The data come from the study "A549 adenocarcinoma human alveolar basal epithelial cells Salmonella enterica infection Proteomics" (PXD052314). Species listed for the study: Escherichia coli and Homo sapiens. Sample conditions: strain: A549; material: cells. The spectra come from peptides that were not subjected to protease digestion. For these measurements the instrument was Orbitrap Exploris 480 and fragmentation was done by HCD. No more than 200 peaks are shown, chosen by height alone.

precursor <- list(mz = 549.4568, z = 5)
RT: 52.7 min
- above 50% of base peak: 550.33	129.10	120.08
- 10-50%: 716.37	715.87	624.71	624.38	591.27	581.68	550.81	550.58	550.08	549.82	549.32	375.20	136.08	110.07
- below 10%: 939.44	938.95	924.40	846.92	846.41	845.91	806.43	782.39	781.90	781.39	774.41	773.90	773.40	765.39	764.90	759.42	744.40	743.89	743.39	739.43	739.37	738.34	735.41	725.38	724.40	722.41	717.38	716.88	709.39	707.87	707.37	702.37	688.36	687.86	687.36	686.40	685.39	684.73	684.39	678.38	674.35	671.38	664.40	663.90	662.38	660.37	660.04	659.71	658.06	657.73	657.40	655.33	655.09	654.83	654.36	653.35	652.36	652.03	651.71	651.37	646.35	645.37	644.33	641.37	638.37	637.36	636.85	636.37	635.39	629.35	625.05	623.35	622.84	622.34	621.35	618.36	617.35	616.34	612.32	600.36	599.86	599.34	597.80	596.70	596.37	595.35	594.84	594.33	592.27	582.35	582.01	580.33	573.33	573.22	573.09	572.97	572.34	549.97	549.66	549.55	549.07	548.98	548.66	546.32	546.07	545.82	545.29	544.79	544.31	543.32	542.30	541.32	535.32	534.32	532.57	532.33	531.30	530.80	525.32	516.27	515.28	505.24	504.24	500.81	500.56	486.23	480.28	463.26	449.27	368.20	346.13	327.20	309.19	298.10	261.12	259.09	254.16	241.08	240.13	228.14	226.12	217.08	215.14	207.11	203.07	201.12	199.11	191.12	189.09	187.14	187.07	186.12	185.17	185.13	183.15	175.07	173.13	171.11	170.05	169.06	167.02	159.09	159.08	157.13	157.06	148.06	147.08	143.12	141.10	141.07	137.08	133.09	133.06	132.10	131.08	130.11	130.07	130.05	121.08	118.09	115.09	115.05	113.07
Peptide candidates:
  KRAFVHWYVGEGMEEGEFSEARE [99%]
Modified residues: none | Molecular formula: C122H175N33O38S | Mass error: -0.7 ppm | Share of listed intensity explained: 28% | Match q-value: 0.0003
Fragment matches:
110.07 immonium H
120.08 immonium F
121.08 immonium F 13C
130.05 y1-H2O
136.08 immonium Y
137.08 immonium Y 13C
148.06 y1
159.08 int(GE-CO)
159.09 immonium W
169.06 int(GE-H2O)
187.07 int(GE)
189.09 int(SE-CO)
217.08 int(SE)
241.08 int(EE-H2O)
259.09 int(EE)
375.20 y3
463.26 b7++
486.23 y4-H2O
504.24 y4
505.24 y4 13C
544.79 b8++
591.27 y5
592.27 y5 13C
594.33 b9++
622.84 b10++
623.35 b10++ 13C
687.36 b11++
687.86 b11++ 13C
688.36 b11++ 13C2
715.87 b12++
716.37 b12++ 13C
716.88 b12++ 13C2
717.38 b12++ 13C3
722.41 b6-NH3
738.34 y6
739.43 b6
781.39 b13++
845.91 b14++
846.41 b14++ 13C
846.92 b14++ 13C2
924.40 y8
938.95 b16++
939.44 b16++ 13C